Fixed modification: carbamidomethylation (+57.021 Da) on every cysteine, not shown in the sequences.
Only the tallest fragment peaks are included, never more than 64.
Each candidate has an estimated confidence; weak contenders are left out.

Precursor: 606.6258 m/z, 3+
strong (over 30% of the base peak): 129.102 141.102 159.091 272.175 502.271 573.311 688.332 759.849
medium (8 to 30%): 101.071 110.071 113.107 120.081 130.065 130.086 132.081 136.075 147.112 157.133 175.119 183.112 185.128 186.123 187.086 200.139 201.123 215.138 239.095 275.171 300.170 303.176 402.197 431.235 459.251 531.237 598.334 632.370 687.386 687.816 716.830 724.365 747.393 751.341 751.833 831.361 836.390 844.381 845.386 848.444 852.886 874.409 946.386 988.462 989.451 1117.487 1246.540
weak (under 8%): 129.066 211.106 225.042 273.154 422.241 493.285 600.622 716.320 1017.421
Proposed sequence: IWSGKEENWDAAQQR
Chance of being right: 99%
Chemical formula: C79H116N24O26; Theoretical neutral mass: 1816.8493 Da; Explained intensity: 48%; Neutral mass: 1816.856 Da
Fragment ions: 101.071: immonium Q, 159.091: immonium W, 175.119: y1, 186.123: int(GK), 272.175: a2, 273.154: int(SGK), 300.170: b2, 303.176: y2, 402.197: int(SGKE), 431.235: y3, 502.271: y4, 573.311: y5, 600.622: p-H2O(3+), 687.816: y11(2+), 688.332: y6, 751.341: y13-NH3(2+), 759.849: y13(2+), 844.381: y14-NH3(2+), 852.886: y14(2+), 874.409: y7, 988.462: y8, 1117.487: y9, 1246.540: y10

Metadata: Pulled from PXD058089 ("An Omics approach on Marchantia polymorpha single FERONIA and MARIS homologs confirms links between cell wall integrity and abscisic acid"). Species sampled: Marchantia polymorpha. Recorded for this sample: run type: fraction series; material: thallus with rhizoids; pooled conditions: Tak-1, Tak-2, Mpfer-1, Mpmri-1; extract: strong cation exchange fractionation; fraction: SCX fraction 8. The proteins were cleaved with trypsin. Which instrument and fragmentation? Q Exactive Plus and HCD.